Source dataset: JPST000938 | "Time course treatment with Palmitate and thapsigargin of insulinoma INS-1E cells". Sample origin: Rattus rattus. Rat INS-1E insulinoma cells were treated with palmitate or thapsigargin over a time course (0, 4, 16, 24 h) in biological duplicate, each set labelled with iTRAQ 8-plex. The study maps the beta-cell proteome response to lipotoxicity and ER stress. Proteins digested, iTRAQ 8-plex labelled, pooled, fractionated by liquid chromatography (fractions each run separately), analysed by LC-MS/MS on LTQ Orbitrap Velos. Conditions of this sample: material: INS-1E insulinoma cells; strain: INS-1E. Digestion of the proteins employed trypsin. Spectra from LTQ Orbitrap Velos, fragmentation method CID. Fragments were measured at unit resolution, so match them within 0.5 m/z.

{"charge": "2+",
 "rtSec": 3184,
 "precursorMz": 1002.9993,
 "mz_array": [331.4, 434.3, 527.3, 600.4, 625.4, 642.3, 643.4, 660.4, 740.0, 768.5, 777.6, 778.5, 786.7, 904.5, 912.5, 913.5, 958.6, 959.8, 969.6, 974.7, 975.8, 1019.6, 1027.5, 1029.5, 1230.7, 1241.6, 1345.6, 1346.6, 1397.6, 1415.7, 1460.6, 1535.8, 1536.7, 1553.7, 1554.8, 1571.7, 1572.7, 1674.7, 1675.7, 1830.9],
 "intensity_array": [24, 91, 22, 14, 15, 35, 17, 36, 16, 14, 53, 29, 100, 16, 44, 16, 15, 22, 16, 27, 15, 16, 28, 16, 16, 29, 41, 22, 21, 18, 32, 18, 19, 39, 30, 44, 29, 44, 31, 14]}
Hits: {"(itraq8)-EPPEAIW(diox)ADDVDRR": "35%"}
Observed mass: 2003.984 Da
Explained peaks:
- y2, 331.4
- y5, 660.4
- y13, 1571.7
- y13 2+, 786.7
- b1, 434.3
- b8, 1230.7
- b9, 1345.6
- b10, 1460.6
- b12, 1674.7
- b13, 1830.9
- y4-H2O, 527.3
- y5-H2O, 642.3
- y13-H2O 2+, 777.6
- a3, 600.4
- y5-H2O isotope, 643.4
- b9 isotope, 1346.6
- y13 isotope, 1572.7
- b12 isotope, 1675.7